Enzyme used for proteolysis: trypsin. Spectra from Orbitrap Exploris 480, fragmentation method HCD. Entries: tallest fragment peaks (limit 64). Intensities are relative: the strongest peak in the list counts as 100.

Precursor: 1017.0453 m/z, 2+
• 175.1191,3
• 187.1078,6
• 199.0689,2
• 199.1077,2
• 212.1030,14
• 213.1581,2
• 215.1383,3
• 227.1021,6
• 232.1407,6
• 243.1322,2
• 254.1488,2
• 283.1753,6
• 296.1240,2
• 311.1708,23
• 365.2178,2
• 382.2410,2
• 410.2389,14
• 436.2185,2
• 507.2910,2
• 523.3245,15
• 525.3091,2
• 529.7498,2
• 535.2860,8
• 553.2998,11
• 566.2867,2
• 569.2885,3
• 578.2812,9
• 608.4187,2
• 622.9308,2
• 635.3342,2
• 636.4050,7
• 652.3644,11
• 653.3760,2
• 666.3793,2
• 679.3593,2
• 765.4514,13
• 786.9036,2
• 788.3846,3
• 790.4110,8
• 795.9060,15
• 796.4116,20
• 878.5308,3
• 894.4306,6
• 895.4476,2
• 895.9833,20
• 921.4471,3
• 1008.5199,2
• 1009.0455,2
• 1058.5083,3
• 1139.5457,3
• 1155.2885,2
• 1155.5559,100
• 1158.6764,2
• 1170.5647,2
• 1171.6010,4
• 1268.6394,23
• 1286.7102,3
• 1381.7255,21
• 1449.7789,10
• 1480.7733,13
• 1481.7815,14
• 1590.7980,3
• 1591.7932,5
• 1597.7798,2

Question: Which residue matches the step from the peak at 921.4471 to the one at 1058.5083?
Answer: The separation is 137.0612, consistent with histidine (H) at residue mass 137.0589.

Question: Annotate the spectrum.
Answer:
- 175.1191: y1
- 232.1407: y2
- 790.4110: y8
- 921.4471: y9
- 1058.5083: y10
- 529.7498: y10++
- 1155.5559: y11
- 578.2812: y11++
- 1268.6394: y12
- 1381.7255: y13
- 895.9833: y17++
- 243.1322: b2
- 553.2998: b5
- 652.3644: b6
- 765.4514: b7
- 878.5308: b8
- 436.2185: b4-H2O
- 535.2860: b5-H2O
- 635.3342: b6-NH3
- 215.1383: a2
- 1008.5199: precursor-NH3++
- 212.1030: internal-PN
- 213.1581: internal-VL
- 311.1708: internal-PNV
- 410.2389: internal-PNVV
- 523.3245: internal-PNVVL
- 636.4050: internal-PNVVLL

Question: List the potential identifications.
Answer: ELPNVVLLPHMGSATIEGR [firm]

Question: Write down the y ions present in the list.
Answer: y1, y2, y8, y9, y10, y11, y12, y13 and y17.

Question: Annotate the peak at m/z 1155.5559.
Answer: The annotation at m/z 1155.5559 is y11, which stands for the last 11 residues (PHMGSATIEGR), charge 1+.

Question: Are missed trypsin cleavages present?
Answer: None.

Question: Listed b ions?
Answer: b2, b5, b6, b7 and b8.